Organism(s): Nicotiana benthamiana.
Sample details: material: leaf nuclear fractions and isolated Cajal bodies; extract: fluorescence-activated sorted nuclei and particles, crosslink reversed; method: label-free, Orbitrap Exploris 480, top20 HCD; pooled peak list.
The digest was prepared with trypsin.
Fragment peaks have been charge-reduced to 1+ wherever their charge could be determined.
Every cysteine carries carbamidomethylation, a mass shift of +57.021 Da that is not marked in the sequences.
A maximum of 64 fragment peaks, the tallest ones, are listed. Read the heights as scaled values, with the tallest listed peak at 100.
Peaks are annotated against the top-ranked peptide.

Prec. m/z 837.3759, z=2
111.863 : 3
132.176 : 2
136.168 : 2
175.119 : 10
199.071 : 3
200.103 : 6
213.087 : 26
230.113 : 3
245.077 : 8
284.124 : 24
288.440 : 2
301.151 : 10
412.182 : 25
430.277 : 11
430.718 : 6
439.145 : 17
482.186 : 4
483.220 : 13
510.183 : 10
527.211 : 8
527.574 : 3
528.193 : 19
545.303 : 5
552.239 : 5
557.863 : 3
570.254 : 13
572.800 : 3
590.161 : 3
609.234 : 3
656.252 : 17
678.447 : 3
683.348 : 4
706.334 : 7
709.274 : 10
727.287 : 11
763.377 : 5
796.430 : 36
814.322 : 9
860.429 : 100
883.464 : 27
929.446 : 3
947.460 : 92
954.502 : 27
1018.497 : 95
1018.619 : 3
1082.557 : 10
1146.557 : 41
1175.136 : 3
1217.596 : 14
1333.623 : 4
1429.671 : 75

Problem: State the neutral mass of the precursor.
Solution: First m/z − 1.00728, then × 2: 1672.737 Da.

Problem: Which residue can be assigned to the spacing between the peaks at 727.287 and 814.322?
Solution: The gap equals 87.035 and corresponds to serine (S), which has a residue mass of 87.032.

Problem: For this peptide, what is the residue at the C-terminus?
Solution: The residue is arginine (R).

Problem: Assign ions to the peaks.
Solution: 175.119 = y1 +R, 430.277 = y4 +AAL, 545.303 = y5 +D, 763.377 = y7 +AM(ox), 860.429 = y8 +P, 430.718 = y8^2, 947.460 = y9 +S, 1018.497 = y10 +A, 1146.557 = y11 +Q, 1217.596 = y12 +A, 1429.671 = y14 +PD, 245.077 = b2 +ED, 528.193 = b5 +PDA, 656.252 = b6 +Q, 727.287 = b7 +A, 814.322 = b8 +S, 796.430 = y8-CH4SO, 883.464 = y9-CH4SO, 929.446 = y9-H2O, 954.502 = y10-CH4SO, 1082.557 = y11-CH4SO, 706.334 = y14-H2O^2, 439.145 = b4-H2O, 510.183 = b5-H2O, 709.274 = b7-H2O, 200.103 = internal AQ, 213.087 = internal DP, 284.124 = internal PDA, 412.182 = internal PDAQ, 483.220 = internal PDAQA, 570.254 = internal PDAQAS

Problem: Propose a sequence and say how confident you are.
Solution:
1. EDPDAQASPAM(ox)DAALR | confident, 99%

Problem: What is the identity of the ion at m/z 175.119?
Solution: The peak at m/z 175.119 is assigned to y1, which represents the last residue (R), charge 1+.

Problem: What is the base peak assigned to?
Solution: m/z 860.429 = y8; the last 8 residues (PAMDAALR), charge 1+.

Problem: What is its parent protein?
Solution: Poly(RC)-binding protein 2-like (LOC104244844, A0A1U7Y694, Nicotiana sylvestris), residues 149 to 164.